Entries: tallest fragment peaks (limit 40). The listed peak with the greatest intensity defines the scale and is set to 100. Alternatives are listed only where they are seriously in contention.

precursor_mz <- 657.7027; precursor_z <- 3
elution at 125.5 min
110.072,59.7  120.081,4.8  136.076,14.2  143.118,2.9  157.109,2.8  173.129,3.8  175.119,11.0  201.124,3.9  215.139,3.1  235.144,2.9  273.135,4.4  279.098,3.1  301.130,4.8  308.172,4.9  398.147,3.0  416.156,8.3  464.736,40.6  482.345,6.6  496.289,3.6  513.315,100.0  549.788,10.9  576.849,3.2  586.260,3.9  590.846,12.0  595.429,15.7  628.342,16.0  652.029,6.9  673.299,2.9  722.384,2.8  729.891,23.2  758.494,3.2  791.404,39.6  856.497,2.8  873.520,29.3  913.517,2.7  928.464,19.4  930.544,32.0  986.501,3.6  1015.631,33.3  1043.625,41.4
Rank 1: RVLLIYDGIHYDPLQR
Confidence: 99%
Modified residues: none
Formula: C91H143N25O24
Error: +6.3 ppm
Intensity explained: 94%
Protein: Ubiquitin thioesterase OTU1 (YOD1, Q5VVQ6)
Organism: Homo sapiens
Measured neutral mass: 1970.086 Da
Order not shown by the fragments: R1-L4, P13-Q15
Identified fragments: 175.119 y1, 513.315 y4, 628.342 y5, 791.404 y6, 928.464 y7, 464.736 y7^2, 549.788 y9^2, 482.345 b4, 595.429 b5, 758.494 b6, 873.520 b7, 930.544 b8, 1043.625 b9, 590.846 b10^2, 729.891 b12^2, 157.109 y1-H2O, 496.289 y4-NH3, 120.081 b2-NH3^2, 856.497 b7-NH3, 913.517 b8-NH3, 1015.631 a9, 652.029 parent-NH3^3, 273.135 int(HY-CO), 279.098 int(YD), 301.130 int(HY), 308.172 int(GIH), 416.156 int(HYD), 110.072 imm. H, 136.076 imm. Y

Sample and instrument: The sample was prepared from Homo sapiens. Recorded for this sample: material: stimulated saliva; extract: LysC and trypsin digest; method: nano-LC C18 reversed phase, Q Exactive HF, top12 DDA HCD. Protease: trypsin. Precursors were fragmented using HCD.